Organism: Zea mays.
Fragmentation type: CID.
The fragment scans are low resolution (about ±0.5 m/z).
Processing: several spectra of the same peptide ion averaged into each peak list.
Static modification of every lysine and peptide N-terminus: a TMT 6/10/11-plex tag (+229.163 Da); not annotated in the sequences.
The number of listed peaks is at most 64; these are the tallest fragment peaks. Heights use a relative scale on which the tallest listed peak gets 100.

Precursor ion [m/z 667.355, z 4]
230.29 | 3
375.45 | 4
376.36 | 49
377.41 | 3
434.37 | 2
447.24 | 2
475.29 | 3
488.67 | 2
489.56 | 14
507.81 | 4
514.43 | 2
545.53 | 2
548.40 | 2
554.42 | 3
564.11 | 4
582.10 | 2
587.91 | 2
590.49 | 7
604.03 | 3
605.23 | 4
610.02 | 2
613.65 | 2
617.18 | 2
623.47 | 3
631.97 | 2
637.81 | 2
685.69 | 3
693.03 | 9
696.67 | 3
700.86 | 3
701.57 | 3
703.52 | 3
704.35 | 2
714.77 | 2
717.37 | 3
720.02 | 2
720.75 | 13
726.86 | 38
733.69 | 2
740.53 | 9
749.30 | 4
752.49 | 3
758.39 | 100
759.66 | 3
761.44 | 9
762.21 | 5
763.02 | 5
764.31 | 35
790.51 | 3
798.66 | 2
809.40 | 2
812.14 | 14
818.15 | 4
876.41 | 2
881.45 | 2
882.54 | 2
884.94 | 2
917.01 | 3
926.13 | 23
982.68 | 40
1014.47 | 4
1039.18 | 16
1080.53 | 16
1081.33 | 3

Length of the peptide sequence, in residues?
A total of 19 residues.

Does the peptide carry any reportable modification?
Yes, specifically oxidation on M5.

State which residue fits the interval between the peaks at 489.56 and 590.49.
The residue mass of threonine (T) is 101.05, which matches the gap of 100.93.

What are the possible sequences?
1) YTEDM[+15.9949]ELDDAIHTAILTLK	99%

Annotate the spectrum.
376.36  y1+
982.68  b15++
926.13  b14++
1039.18  b16++
1080.53  b17-H2O++
489.56  y2+
761.44  y12-H2O++
590.49  y3+
1014.47  b6+
703.52  y4+
377.41  y1+ 13C
623.47  b3+
798.66  y5-H2O+

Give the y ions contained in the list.
y1, y2, y3 and y4.

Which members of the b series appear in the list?
b3, b6, b14, b15 and b16.

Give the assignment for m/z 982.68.
That peak, m/z 982.68, is b15++: the first 15 residues (YTEDMELDDAIHTAI), charge 2+.